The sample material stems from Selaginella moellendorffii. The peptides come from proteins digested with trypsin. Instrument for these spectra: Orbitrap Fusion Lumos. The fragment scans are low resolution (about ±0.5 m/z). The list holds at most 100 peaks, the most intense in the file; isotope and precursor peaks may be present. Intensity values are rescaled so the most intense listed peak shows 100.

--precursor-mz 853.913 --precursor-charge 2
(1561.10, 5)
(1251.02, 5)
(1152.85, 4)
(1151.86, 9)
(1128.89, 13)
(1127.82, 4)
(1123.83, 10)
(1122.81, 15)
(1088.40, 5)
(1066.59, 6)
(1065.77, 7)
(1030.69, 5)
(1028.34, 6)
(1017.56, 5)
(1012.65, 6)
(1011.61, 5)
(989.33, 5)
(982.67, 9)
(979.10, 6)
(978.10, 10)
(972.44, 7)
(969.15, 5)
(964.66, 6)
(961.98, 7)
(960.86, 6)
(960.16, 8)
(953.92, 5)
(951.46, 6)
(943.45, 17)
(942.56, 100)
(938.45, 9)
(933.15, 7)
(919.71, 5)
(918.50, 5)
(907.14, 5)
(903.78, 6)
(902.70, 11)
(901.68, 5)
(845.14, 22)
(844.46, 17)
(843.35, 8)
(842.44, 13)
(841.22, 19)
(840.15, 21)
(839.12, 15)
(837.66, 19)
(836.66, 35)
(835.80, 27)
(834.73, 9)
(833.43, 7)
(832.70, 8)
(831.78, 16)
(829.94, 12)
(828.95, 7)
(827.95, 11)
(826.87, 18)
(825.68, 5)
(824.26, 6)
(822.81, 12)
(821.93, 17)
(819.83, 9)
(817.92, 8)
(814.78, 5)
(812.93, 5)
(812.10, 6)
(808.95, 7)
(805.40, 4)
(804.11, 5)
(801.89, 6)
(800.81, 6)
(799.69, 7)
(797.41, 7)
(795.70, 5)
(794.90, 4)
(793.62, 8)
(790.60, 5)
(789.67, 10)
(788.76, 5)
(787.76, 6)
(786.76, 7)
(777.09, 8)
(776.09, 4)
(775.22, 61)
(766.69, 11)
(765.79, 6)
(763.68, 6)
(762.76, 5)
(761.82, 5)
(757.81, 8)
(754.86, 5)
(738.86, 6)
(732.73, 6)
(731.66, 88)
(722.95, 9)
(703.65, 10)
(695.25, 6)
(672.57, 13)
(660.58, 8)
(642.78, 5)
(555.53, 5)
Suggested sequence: SASPNQGYLEQQAWK
P(correct): 0.99
Modifications: none
Chemical formula: C75H111N21O25
Share of listed intensity explained: 19%
Bond coverage: 5 of 14
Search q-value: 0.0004
Neutral mass: 1705.811 Da
Order not fixed by the main ion series: S1-A2, P4-Y8, Q11-K15
Fragment assignments:
731.66 → y12^2
775.22 → y13^2
845.14 → prec-H2O^2
902.70 → y7
660.58 → y5
903.78 → y7 isotope
918.50 → b9
805.40 → b8